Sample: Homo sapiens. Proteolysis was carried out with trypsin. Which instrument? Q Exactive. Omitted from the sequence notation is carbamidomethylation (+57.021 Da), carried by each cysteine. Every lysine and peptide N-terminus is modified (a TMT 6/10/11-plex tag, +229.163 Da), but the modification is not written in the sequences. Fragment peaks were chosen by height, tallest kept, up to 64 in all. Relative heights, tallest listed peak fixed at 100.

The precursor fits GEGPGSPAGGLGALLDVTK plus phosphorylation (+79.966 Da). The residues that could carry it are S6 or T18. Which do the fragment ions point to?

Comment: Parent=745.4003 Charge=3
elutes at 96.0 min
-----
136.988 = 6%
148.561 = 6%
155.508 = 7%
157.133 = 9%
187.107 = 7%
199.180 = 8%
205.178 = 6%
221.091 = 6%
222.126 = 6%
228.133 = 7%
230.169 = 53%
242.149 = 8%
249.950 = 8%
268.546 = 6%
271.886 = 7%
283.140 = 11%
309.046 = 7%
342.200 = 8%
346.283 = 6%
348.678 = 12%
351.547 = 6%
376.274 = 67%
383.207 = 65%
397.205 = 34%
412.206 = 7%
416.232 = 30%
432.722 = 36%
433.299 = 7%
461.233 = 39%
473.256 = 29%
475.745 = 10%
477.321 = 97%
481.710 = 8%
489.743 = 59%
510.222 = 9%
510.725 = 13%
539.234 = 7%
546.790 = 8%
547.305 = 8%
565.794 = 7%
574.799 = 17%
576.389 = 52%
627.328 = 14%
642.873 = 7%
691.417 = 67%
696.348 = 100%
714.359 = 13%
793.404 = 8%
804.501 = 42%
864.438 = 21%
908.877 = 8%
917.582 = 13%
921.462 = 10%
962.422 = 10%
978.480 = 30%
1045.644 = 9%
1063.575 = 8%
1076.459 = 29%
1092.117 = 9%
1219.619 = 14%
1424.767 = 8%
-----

Modified at S6: GEGPGS[Phospho]PAGGLGALLDVTK. y2 at 477.321, y3 at 576.389 and y4 at 691.417: consistent with S6, not with T18.

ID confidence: very strong, 99%
Explained peaks: 376.27: y1; 477.32: y2; 576.39: y3; 691.42: y4; 804.50: y5; 917.58: y6; 1045.64: y8; 416.23: b2; 473.26: b3; 627.33: b5; 962.42: b8; 1076.46: b10; 696.35: b6-98; 793.40: b7-98; 864.44: b8-98; 921.46: b9-98; 978.48: b10-98; 1219.62: b13-98; 228.13: internal GGL; 242.15: internal LGA; 283.14: internal PAGG; 342.20: internal LLD; 230.17: intact tag